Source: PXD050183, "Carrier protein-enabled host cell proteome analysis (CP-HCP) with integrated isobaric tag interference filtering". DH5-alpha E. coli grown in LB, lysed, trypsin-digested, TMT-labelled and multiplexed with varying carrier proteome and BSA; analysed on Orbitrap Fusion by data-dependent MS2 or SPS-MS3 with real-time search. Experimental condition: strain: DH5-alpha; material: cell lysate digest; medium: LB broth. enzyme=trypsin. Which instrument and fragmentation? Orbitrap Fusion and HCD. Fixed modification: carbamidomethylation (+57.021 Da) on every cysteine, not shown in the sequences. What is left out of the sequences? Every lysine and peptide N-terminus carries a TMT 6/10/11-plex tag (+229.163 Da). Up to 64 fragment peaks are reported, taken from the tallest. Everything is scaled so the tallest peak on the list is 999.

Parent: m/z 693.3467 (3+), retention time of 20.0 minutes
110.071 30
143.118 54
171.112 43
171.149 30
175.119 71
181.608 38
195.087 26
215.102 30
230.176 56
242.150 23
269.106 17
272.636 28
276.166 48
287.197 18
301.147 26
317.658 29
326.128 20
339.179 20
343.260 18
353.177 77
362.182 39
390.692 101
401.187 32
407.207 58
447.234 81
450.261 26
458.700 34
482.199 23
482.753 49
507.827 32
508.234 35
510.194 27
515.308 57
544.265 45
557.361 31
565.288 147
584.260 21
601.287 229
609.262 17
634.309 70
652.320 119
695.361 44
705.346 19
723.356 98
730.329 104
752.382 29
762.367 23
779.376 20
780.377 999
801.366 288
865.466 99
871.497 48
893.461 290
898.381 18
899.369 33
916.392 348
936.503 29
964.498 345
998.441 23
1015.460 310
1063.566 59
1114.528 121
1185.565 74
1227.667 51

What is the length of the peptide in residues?
A total of 18 residues.

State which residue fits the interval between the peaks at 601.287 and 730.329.
The gap amounts to 129.042; the matching residue is glutamate (E) at residue mass 129.043.

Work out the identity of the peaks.
110.071 H immonium | 143.118 internal GL-CO | 171.112 internal GL | 175.119 y1 | 195.087 internal GH | 215.102 internal VD | 242.150 internal AGL | 269.106 internal HM | 272.636 y4++ | 276.166 y2 | 301.147 y5++ | 326.128 internal GHM | 401.187 y7++ | 407.207 y3 | 458.700 y8++ | 508.234 y9++ | 544.265 y4 | 584.260 y5-NH3 | 601.287 y5 | 634.309 b4-H2O | 652.320 b4 | 705.346 b5-H2O | 723.356 b5 | 730.329 y6 | 762.367 b6-H2O | 780.377 b6 | 801.366 y7 | 865.466 a7 | 893.461 b7 | 898.381 y8-H2O | 899.369 y8-NH3 | 916.392 y8 | 936.503 a8 | 964.498 b8 | 998.441 y9-NH3 | 1015.460 y9 | 1063.566 b9 | 1114.528 y10 | 1185.565 y11

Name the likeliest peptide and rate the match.
GYDSAGLAVVDAEGHMTR
Estimated confidence: 99%

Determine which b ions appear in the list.
b4, b5, b6, b7, b8 and b9.

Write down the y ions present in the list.
y1, y2, y3, y4, y5, y6, y7, y8, y9, y10 and y11.